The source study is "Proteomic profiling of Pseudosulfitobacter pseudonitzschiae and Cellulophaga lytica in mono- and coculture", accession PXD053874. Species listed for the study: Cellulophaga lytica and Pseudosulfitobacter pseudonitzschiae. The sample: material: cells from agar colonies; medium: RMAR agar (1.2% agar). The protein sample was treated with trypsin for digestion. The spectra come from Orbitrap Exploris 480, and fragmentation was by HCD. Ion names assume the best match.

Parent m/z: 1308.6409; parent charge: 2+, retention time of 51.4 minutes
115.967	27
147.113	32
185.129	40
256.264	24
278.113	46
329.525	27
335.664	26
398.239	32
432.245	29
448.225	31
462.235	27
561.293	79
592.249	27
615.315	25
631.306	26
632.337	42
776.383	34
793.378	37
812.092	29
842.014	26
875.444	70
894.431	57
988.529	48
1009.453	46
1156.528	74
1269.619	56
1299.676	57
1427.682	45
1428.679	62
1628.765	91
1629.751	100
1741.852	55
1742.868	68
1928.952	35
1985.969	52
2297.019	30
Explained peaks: y1 (147.11) | y4 (432.25) | y7 (793.38) | y8 (894.43) | y9 (1009.45) | y10 (1156.53) | y11 (1269.62) | y13 (1427.68) | y15 (1628.77) | y16 (1741.85) | b2 (185.13) | b4 (398.24) | b5 (561.29) | b6 (632.34) | b8 (875.44) | b9 (988.53) | b6-NH3 (615.32) | internal-NY (278.11) | y13 iso1 (1428.68) | y16 iso1 (1742.87)
Proposed peptide: ALVNYAGWLSNGTLFDTTMEDVAK
Posterior probability: 99%
Also possible: none
Theoretical neutral mass: 2615.2578 Da; Precursor error: +3.6 ppm; Matched intensity: 64%; Bond coverage: 14 of 23; Source protein: peptidylprolyl isomerase (Celly_0268, F0RH65); Position in protein: 288-311; Species: Cellulophaga lytica; Observed mass: 2615.267 Da; Residues the ladder does not order: A1-L2, V3-N4, G7-W8, S10-N11, G12-T13, T18-E20, D21-A23